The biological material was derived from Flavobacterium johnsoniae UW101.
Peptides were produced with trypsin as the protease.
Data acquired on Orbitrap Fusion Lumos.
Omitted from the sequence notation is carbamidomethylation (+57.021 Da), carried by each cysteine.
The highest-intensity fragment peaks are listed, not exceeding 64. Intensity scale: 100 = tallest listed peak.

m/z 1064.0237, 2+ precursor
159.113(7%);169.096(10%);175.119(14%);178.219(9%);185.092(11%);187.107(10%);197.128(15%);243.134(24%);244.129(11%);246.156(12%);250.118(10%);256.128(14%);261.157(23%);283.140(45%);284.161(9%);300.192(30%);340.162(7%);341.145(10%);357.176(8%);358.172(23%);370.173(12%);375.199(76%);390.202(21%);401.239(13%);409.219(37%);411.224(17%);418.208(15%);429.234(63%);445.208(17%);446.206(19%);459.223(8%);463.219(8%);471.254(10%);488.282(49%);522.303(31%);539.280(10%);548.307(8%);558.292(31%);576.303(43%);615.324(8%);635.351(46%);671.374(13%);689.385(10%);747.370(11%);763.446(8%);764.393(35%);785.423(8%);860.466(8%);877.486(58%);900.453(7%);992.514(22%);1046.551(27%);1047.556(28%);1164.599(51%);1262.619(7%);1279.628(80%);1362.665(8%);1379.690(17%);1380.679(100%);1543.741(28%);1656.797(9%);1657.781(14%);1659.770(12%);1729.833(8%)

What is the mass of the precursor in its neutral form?
2126.033 Da, found by subtracting 1.00728 from the m/z and multiplying the difference by 2.

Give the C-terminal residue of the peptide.
Arginine, R.

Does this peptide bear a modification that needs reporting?
Yes, this peptide has deamidation on N9.

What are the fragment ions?
175.12 y1+ +R
246.16 y2+ +A
409.22 y3+ +Y
522.30 y4+ +I
763.45 y6+ +QI
877.49 y7+ +N
992.51 y8+ +D
1164.60 y10+ +TA
1279.63 y11+ +N(deam)
1380.68 y12+ +T
1543.74 y13+ +Y
1657.78 y14+ +N
747.37 b7+
860.47 y7-NH3+
1362.67 y12-H2O+
197.13 b2-H2O+
284.16 b3-H2O+
256.13 SPA internal
283.14 PAN internal
357.18 TSPA internal
370.17 SPAN internal
446.21 PANY internal

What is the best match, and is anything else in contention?
ITSPANYTN(deam)TADNQIIYAR
Match confidence: 99%

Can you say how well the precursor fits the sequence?
Theory gives m/z 1064.0213; the error is then +2.3 ppm.